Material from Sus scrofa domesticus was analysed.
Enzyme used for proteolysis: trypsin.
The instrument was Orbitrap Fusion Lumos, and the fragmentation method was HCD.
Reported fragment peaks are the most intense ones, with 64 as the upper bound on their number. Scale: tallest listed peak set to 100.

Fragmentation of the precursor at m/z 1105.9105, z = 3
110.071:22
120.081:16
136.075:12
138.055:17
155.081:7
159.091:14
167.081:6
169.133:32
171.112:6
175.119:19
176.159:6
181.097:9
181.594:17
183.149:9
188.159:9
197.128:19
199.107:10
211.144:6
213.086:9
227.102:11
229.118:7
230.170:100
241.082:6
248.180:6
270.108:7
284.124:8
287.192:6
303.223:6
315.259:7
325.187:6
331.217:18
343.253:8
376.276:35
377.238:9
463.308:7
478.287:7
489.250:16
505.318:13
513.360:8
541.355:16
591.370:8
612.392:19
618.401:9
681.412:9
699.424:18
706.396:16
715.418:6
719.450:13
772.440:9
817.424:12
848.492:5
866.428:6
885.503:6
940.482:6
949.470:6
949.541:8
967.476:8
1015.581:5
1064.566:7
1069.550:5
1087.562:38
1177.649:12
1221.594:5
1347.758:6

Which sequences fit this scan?
(tmt)-TPLASWSDPTEETGPVAGILDTETLEK(tmt)
ID confidence: very high

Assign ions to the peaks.
376.276 = y1, 505.318 = y2, 618.401 = y3, 719.450 = y4, 848.492 = y5, 949.541 = y6, 1064.566 = y7, 1177.649 = y8, 1347.758 = y10, 331.217 = b1, 541.355 = b3, 612.392 = b4, 699.424 = b5, 885.503 = b6, 1087.562 = b8, 681.412 = b5-18, 1069.550 = b8-18, 303.223 = a1, 513.360 = a3, 325.187 = internal GPVA, 159.091 = W immonium, 230.170 = whole tag

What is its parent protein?
Plectin (A0A8D0NHE9), residues 5024 to 5050 (other genes whose proteins hold it: 29).

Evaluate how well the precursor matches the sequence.
Taking 1105.9131 as the calculated m/z, the error equals -2.4 ppm.

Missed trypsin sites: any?
No, none.

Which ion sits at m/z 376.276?
m/z: 376.276 | Ion: y1 | Description: the last residue (K), charge 1+